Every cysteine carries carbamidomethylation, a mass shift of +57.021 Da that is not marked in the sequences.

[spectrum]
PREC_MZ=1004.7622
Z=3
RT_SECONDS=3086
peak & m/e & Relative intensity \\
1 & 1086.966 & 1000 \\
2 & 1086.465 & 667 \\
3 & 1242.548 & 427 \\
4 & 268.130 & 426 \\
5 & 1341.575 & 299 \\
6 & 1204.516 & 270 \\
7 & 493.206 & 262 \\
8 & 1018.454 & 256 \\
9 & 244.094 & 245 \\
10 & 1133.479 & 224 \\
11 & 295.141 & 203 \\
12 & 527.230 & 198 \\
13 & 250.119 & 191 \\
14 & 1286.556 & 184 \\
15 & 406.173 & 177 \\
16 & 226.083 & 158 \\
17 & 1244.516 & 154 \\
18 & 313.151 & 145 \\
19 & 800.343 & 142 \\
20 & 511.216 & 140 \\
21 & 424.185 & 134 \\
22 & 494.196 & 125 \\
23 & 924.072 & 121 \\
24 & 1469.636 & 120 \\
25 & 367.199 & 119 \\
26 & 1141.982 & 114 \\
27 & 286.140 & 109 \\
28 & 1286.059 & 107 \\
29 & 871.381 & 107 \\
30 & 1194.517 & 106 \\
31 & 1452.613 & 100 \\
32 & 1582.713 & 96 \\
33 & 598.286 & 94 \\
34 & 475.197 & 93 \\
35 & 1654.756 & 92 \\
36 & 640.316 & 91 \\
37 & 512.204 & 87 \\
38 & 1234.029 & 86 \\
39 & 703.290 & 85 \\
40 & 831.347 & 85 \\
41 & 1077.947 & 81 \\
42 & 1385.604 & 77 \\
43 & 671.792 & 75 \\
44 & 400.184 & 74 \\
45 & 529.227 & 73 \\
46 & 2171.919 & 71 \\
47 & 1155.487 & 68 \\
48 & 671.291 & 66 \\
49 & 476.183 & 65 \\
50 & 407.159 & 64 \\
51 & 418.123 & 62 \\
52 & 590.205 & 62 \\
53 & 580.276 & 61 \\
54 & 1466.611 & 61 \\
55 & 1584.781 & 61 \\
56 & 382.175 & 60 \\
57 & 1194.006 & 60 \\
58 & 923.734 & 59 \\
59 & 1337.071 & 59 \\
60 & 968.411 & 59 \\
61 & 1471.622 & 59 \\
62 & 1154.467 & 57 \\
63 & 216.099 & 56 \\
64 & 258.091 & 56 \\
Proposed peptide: ENPTSPSQPCCTALQHADFACLCGYK [99%]
Precursor mass error: -0.8 ppm | Backbone bonds with an ion: 16 of 25 | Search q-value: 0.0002 | Stretches of unproven order: E1-N2, P3-T4, S7-Q8, P9-A13, G24-K26
Fragment ions: 1086.97 is y18 2+ 13C | 1086.47 is y18 2+ | 268.13 is internal PTS-H2O | 1341.58 is y11 | 1204.52 is y10 | 1018.45 is y8 | 244.09 is b2 | 1133.48 is y9 | 527.23 is y4 | 1286.56 is y22 2+ 13C | 226.08 is b2-H2O | 313.15 is a3 | 800.34 is y6 | 511.22 is b5-H2O | 424.19 is b4-H2O | 924.07 is y24 3+ 13C | 1469.64 is y12 | 367.20 is y3 | 1141.98 is y19-NH3 2+ | 286.14 is internal PTS | 1286.06 is y22 2+ | 871.38 is y7 | 1194.52 is y20 2+ 13C | 1452.61 is y12-NH3 | 1582.71 is y13 | 598.29 is internal PTSPSQ | 640.32 is y5 | 512.20 is b5-NH3 | 1234.03 is y21-NH3 2+ | 703.29 is internal PCCTAL | 1077.95 is y18-NH3 2+ | 671.79 is y11 2+ 13C | 400.18 is internal NPTS | 529.23 is b5 | 2171.92 is y18 | 671.29 is y11 2+ | 418.12 is internal PCC | 590.21 is internal PCCTA | 1194.01 is y20 2+ | 923.73 is y24 3+ | 216.10 is a2 | 258.09 is internal PC

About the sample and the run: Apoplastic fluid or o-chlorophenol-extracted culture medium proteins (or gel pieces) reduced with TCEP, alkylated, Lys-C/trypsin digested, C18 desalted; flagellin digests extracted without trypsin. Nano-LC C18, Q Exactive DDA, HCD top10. Recorded for this sample: organism: Arabidopsis thaliana; strain: Columbia; material: submerged culture medium; genotype: wild type; medium: B5 liquid medium with 1% sucrose; extract: Lys-C/trypsin digest. Cleaved with trypsin. Precursors were fragmented using HCD; instrument: Q Exactive.